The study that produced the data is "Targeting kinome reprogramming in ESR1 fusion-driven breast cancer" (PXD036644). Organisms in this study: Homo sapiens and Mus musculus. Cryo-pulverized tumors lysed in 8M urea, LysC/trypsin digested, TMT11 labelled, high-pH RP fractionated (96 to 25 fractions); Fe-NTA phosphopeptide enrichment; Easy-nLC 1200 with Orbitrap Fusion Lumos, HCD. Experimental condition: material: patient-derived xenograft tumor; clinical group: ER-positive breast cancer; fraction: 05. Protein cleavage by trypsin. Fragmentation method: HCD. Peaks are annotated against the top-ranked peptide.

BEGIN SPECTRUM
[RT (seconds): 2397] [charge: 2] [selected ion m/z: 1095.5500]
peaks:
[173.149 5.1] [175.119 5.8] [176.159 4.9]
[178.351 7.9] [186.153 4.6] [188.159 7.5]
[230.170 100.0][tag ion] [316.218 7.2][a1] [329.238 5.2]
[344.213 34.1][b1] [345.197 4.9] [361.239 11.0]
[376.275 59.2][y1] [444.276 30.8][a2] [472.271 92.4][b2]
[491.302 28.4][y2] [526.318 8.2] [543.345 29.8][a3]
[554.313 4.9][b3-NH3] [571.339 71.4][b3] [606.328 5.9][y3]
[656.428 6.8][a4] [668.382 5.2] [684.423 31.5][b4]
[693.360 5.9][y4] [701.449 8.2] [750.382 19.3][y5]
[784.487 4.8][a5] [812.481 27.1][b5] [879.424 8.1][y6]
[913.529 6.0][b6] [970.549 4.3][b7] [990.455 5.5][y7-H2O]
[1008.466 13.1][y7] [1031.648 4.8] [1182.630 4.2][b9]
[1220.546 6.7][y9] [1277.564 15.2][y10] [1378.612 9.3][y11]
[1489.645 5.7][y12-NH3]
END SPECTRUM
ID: (+229.16)-NQVIQTGPDEEGSDDK(+229.16), high
Formula: C85[13C]8H150N22[15N]2O36 | Theoretical neutral mass: 2189.0854 Da | Share of listed intensity explained: 88% | Cleavages seen: 14 of 15 | Measured neutral mass: 2189.085 Da | Peptide ends: one end was not made by the enzyme